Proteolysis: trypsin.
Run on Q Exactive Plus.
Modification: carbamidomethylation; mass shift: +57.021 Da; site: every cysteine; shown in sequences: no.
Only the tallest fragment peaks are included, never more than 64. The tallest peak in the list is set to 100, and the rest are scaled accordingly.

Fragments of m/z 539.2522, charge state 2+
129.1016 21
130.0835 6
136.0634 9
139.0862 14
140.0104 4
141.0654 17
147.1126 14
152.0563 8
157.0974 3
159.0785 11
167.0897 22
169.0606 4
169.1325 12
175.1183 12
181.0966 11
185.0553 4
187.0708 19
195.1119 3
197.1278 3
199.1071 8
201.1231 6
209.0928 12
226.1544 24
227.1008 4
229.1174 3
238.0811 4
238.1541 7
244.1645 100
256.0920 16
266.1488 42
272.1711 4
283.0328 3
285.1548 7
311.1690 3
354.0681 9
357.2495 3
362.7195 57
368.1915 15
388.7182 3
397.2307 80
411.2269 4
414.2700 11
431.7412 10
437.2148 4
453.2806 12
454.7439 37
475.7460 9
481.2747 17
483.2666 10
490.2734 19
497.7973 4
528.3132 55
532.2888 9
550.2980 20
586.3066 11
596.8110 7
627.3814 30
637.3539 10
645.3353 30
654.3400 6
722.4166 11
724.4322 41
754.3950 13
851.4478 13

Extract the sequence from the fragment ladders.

Since the precursor at m/z 539.2522 has charge 2+, its neutral mass is 1076.490 Da.

y ions, from the C-terminus, starting at water plus a proton (19.018):
y1 147.1126: +128.0948 = K
y2 244.1645: +97.0519 = P
y3 357.2495: +113.0850 = L/I
y4 414.2700: +57.0205 = G
y5 528.3132: +114.0432 = N
y6 627.3814: +99.0682 = V
y7 724.4322: +97.0508 = P
Step from the last y ion to MH+: 353.06 = a stretch that the mass alone does not identify

Start at 1.007 (a proton) and follow the b series from the N-terminus:
b? 187.0708: +186.0635 = a gap consistent with W, or A + D, or E + G
b? 354.0681: +166.9973 = S(+79.97)

What the steps support is <gap 186.0635>S[+79.9663]PVNGLPK; they leave the rest open. I and L are not distinguished.

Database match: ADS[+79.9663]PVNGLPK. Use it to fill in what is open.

AD accounts for the 186.0635 gap (calc. 186.064).
Peptide mass: 1076.490 Da (calculated).

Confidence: very strong, 99%
Peak assignments: y1-H2O 129.10; y1 147.11; a2 159.08; b2-H2O 169.06; internal-PV-CO 169.13; b2 187.07; internal-PV 197.13; y2-H2O 226.15; y2 244.16; b3-H3PO4 256.09; internal-DS[+79.9663] 283.03; internal-NGL 285.15; internal-PVN 311.17; b3 354.07; y3 357.25; y7++ 362.72; internal-PVNG 368.19; y8-H3PO4++ 397.23; y4 414.27; y8-H2O++ 437.21; y9-H3PO4++ 454.74; internal-PVNGL 481.27; y5 528.31; y6 627.38; y7 724.43